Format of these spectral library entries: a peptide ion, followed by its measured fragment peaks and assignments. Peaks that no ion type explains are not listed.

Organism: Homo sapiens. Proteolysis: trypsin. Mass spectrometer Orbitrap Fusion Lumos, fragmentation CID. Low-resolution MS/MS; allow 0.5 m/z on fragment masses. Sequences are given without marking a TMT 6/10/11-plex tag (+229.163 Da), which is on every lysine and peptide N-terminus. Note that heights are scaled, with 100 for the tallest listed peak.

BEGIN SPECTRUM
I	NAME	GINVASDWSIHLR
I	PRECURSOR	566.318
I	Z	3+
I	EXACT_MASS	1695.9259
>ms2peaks
288.1 / 24 <y_2>
406.2 / 52 <y_6(2+)>
425.2 / 57 <y_3>
507.3 / 49 <y_8(2+)>
514.3 / 63 <b_3>
538.2 / 56 <y_4>
542.9 / 32 <y_9(2+)>
560.4 / 63 <p-H2O(3+)>
613.3 / 100 <b_4>
614.3 / 19 <b_4 isotope>
625.3 / 93 <y_5>
626.4 / 17 <y_5 isotope>
684.4 / 47 <b_5>
705.4 / 58 <b_11(2+)>
761.9 / 42 <b_12(2+)>
771.5 / 29 <b_6>
811.3 / 42 <y_6>
886.4 / 86 <b_7>
887.5 / 16 <b_7 isotope>
926.5 / 25 <y_7>
1013.5 / 62 <y_8>
1014.5 / 12 <y_8 isotope>
END SPECTRUM
ID confidence: 0.99